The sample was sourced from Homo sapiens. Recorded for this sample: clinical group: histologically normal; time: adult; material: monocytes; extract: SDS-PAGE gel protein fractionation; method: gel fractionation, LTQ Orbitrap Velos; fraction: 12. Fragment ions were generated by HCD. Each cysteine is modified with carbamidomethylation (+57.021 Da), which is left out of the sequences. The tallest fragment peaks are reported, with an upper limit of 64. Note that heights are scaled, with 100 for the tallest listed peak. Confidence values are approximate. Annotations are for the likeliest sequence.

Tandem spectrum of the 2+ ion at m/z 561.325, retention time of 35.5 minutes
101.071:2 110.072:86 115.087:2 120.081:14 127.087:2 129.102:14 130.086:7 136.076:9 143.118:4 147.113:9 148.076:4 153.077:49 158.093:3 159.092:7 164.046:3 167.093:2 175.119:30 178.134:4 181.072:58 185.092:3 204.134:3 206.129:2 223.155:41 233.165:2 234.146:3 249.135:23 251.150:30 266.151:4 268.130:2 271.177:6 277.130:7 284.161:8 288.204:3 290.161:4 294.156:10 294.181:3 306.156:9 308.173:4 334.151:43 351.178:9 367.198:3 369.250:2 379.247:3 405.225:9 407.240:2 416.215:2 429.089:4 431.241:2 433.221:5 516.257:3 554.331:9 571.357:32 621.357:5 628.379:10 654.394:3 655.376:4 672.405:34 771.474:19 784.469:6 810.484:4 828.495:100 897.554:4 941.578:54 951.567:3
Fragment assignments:
175.119  y1 +R
288.204  y2 +I
571.357  y5 +PSV
672.405  y6 +T
771.474  y7 +V
828.495  y8 +G
941.578  y9 +L
181.072  b1 +[Carbamyl]-H
294.156  b2 +L
351.178  b3 +G
158.093  y1-NH3
271.177  y2-NH3
554.331  y5-NH3
654.394  y6-H2O
655.376  y6-NH3
810.484  y8-H2O
153.077  a1
185.092  internal PS
266.151  internal PSV-H2O
284.161  internal PSV
110.072  Imm-H
First choice: [Carbamyl]-HLGVTPSVIR (prob. 99%)
Theoretical neutral mass: 1120.6353 Da
Bond coverage: 7 of 9
Organism: Homo sapiens
Order not shown by the fragments: P6-V8